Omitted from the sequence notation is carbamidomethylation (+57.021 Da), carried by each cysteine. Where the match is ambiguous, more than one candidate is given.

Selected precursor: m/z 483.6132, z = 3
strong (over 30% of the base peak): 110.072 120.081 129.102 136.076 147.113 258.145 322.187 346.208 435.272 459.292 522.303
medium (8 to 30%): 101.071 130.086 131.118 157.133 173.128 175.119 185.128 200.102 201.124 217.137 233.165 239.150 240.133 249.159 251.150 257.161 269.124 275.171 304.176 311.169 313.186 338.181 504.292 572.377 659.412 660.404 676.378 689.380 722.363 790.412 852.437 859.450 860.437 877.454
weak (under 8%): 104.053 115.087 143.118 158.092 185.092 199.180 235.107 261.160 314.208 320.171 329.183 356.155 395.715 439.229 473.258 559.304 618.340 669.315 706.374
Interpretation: AIHISPGNSLIAQK
Assignment confidence: 0.99
PTMs: none | Molecular formula: C64H109N19O19 | Share of listed intensity explained: 73% | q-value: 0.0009 | Organism: Pseudoramibacter alactolyticus
Assigned peaks: y1 = 147.113; y2 = 275.171; y3 = 346.208; y4 = 459.292; y5 = 572.377; y6 = 659.412; b2 = 185.128; b3 = 322.187; b4 = 435.272; b5 = 522.303; b7 = 676.378; b8 2+ = 395.715; b9 = 877.454; b9 2+ = 439.229; y1-H2O = 129.102; y1-NH3 = 130.086; y2-H2O = 257.161; y2-NH3 = 258.145; y3-NH3 = 329.183; b3-H2O = 304.176; b5-H2O = 504.292; b9-H2O = 859.450; a2 = 157.133; int. IS-CO = 173.128; int. SP = 185.092; int. AQ = 200.102; int. IS = 201.124; int. IH = 251.150; int. PGN = 269.124; int. IAQ = 313.186; int. SLI = 314.208; int. HIS-H2O = 320.171; int. HIS = 338.181; int. SPGN = 356.155; immonium Q = 101.071; immonium H = 110.072

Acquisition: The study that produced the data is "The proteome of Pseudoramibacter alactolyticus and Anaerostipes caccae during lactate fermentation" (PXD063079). The study covers Anaerostipes caccae and Pseudoramibacter alactolyticus. Experimental condition: material: cells; time: mid-exponential phase. Proteins were digested with trypsin. Mass spectrometer Q Exactive, fragmentation HCD.